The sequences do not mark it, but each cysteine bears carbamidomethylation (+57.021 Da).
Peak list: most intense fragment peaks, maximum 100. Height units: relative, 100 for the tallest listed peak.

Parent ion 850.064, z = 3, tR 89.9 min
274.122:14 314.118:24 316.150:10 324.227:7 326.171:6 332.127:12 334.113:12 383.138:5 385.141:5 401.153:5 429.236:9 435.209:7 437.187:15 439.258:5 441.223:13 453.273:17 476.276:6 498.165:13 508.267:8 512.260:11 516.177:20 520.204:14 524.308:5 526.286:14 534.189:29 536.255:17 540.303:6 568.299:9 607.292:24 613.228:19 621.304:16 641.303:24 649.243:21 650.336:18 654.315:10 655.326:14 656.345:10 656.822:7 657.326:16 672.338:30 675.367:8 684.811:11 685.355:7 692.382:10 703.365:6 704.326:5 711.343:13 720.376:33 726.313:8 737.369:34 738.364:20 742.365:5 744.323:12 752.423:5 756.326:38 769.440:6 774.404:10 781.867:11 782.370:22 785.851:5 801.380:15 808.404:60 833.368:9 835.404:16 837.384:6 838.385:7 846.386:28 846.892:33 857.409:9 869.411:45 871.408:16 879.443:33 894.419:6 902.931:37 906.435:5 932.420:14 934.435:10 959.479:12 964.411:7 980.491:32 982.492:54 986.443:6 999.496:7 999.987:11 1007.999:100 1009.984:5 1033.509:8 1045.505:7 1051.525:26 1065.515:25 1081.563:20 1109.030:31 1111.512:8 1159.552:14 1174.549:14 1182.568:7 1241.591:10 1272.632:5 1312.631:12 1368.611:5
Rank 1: EAMSDPLLESYACVLLDEAHER
Estimated confidence: confident
Modifications: only the fixed ones; Elemental formula: C108H170N28O39S2; Share of listed intensity explained: 48%; Cleavages seen: 17 of 21; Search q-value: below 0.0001; Stretches of unproven order: E1-A2, S10-Y11, H20-R22
Peak labels:
b3-H2O 314.118
int(PLL) 324.227
int(DPL) 326.171
b3 332.127
b4-H2O 401.153
y7(2+) 435.209
int(DPLL) 439.258
y3 441.223
int(PLLE) 453.273
y4 512.260
b5-H2O 516.177
b5 534.189
int(PLLES) 540.303
b6-H2O 613.228
y10(2+) 621.304
y5 641.303
y11(2+) 656.822
int(PLLESY) 703.365
b7-H2O 726.313
b7 744.323
y6 756.326
y13(2+) 781.867
y14-H2O(2+) 837.384
y14(2+) 846.386
y14(2+)+i 846.892
b8 857.409
y7 869.411
y15-NH3(2+) 894.419
y15(2+) 902.931
y16(2+) 959.479
y8 982.492
b9 986.443
y17-NH3(2+) 999.496
y17(2+) 1007.999
y18(2+) 1065.515
y9 1081.563
y19(2+) 1109.030
y20(2+) 1174.549
y10 1241.591
y11 1312.631
Probable second peptide in the scan: LCYVALDFEQEMATAASSSSLEK (3+), giving b2 274.122, b3 437.187, b4 536.255, b5 607.292, y6 650.336, b6 720.376, y7 737.369, y8 808.404, b7 835.404, y9 879.443, y10 980.491, y11 1051.525, b9 1111.512, y12 1182.568, b11 1368.611

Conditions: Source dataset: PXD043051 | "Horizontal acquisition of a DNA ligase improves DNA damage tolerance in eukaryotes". Species: Adineta vaga. Sample details: material: whole animal soluble protein extract. Protein cleavage by trypsin. The experiment used timsTOF Pro as its mass spectrometer.